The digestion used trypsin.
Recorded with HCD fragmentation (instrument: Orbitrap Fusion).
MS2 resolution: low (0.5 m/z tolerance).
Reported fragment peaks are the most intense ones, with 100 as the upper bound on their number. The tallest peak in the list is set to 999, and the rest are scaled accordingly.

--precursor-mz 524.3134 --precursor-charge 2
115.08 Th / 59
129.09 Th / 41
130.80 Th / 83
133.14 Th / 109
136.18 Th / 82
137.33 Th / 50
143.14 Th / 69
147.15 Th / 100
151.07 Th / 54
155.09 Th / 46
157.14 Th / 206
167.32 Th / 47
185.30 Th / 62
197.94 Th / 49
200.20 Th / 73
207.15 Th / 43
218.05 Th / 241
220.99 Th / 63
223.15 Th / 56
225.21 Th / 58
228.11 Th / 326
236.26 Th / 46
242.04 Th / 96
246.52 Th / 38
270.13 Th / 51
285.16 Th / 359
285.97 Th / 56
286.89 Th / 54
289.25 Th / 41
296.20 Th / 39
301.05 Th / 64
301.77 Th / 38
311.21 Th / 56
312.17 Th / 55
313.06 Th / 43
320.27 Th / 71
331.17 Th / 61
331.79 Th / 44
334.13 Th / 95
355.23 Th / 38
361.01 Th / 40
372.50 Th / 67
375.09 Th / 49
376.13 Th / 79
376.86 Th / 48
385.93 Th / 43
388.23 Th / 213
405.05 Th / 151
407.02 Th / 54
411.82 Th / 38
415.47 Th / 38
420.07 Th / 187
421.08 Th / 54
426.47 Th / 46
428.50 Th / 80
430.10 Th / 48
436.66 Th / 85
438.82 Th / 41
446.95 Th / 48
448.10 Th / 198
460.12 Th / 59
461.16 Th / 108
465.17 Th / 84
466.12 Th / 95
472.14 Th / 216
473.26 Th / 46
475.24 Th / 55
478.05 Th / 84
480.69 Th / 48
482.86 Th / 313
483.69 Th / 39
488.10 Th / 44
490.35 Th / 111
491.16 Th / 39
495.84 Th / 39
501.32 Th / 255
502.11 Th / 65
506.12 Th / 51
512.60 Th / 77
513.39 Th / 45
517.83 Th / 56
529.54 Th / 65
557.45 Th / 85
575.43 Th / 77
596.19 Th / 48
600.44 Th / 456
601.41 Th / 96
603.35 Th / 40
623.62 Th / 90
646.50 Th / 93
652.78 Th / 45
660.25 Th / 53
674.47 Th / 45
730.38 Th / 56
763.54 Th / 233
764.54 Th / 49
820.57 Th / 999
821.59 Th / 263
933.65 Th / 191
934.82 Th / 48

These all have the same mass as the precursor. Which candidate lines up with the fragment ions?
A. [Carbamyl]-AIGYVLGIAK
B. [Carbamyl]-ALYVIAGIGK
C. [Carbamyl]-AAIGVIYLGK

Choice A, [Carbamyl]-AIGYVLGIAK.

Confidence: very likely
Peak annotations:
y1	147.15
y2	218.05
y3	331.17
y4	388.23
y5	501.32
y6	600.44
y7	763.54
y8	820.57
y9	933.65
b1	115.08
b2	228.11
b3	285.16
b4	448.10
y1-18	129.09
Imm-Y	136.18
y6 M+1	601.41
y7 M+1	764.54
y8 M+1	821.59
y9 M+1	934.82